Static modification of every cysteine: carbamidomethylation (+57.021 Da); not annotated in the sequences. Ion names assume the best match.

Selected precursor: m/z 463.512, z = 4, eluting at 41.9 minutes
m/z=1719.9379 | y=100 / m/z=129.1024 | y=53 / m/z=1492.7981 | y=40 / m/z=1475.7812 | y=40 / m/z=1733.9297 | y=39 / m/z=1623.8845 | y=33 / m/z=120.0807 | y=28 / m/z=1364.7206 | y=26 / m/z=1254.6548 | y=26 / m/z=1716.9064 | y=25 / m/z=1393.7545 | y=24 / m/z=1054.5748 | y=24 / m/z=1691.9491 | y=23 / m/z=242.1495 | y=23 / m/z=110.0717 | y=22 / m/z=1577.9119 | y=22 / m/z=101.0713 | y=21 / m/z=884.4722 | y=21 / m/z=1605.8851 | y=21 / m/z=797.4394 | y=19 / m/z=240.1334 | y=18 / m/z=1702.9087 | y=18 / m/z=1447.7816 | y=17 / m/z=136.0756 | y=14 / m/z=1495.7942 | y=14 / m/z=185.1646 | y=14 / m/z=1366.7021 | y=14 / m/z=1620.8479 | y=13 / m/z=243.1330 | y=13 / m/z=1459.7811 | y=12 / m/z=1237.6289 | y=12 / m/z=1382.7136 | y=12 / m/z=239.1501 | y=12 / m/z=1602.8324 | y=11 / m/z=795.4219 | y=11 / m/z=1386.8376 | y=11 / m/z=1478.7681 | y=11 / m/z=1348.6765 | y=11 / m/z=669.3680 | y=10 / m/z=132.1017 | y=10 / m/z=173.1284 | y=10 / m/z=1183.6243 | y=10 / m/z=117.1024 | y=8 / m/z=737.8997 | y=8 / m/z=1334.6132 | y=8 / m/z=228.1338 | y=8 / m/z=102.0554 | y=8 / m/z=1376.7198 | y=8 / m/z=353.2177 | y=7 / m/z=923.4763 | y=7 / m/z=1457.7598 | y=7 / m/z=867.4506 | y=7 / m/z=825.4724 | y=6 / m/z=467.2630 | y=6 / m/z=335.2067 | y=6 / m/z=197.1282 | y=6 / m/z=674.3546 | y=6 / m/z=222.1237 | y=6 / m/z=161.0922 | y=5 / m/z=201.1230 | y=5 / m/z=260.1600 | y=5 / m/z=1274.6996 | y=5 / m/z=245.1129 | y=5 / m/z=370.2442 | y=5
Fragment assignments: y_1 132.10; y_2 260.16; y_7 884.47; y_10 1183.62; y_11 1254.65; y_12 1382.71; y_13 1495.79; y_14 1623.88; b_2 228.13; b_10 1054.57; b_15 1719.94; y_2-H2O 242.15; y_2-NH3 243.13; y_7-NH3 867.45; y_11-NH3 1237.63; y_13-NH3 1478.77; y_14-H2O 1605.89; y_15-H2O 1733.93; b_15-NH3 1702.91; internal-LS-CO 173.13; internal-LS 201.12; internal-QKL 370.24; immonium Q 101.07; immonium E 102.06; immonium H 110.07; immonium F 120.08
Call: VQKLQAEGLSPRFHQL
Estimated confidence: 99%
Modifications: none | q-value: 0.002 | Organism: Mus musculus

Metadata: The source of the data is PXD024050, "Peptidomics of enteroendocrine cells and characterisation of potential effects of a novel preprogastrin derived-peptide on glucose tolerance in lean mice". Sampled organism(s): Mus musculus. No enzymatic digestion preceded the measurement of these peptides. Note that the instrument was Q Exactive.